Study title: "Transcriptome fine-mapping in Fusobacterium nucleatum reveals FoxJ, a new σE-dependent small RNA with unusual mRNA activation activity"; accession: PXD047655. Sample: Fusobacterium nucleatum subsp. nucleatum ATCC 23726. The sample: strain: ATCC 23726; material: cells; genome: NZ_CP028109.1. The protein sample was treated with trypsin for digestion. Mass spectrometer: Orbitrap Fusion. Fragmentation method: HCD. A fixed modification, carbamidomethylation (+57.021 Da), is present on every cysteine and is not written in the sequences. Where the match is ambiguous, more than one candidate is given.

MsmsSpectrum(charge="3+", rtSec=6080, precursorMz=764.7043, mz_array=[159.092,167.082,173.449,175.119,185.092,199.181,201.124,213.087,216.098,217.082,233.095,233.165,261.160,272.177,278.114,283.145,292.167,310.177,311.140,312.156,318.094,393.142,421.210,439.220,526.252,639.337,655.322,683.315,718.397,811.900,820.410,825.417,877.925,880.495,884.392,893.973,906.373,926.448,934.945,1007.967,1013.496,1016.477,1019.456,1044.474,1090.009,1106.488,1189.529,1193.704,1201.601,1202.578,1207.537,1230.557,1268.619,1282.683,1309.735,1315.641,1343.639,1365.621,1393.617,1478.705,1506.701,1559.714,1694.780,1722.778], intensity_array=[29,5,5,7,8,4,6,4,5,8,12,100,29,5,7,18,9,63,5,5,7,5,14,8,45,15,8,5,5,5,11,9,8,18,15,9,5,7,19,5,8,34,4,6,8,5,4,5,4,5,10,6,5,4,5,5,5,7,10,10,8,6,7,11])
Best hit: LFYNDQNDRISTWISEYK [near certain]
Calculated mass: 2291.0859 Da | Precursor neutral mass: 2291.091 Da | Order not shown by the fragments: Q6-D8, R9-I10, S11-T12, Y17-K18
Annotated peaks: 159.092 Imm-W, 201.124 int(IS), 217.082 int(SE), 233.165 a2, 261.160 b2, 278.114 int(YN), 283.145 int(FY-CO), 292.167 y2-H2O, 310.177 y2, 311.140 int(FY), 393.142 int(YND), 421.210 y3-H2O, 439.220 y3, 526.252 y4, 639.337 y5, 811.900 y13-NH3++, 820.410 y13++, 825.417 y6, 877.925 y14++, 934.945 y15++, 1007.967 y16-NH3++, 1013.496 y8, 1016.477 y16++, 1090.009 y17++, 1282.683 y10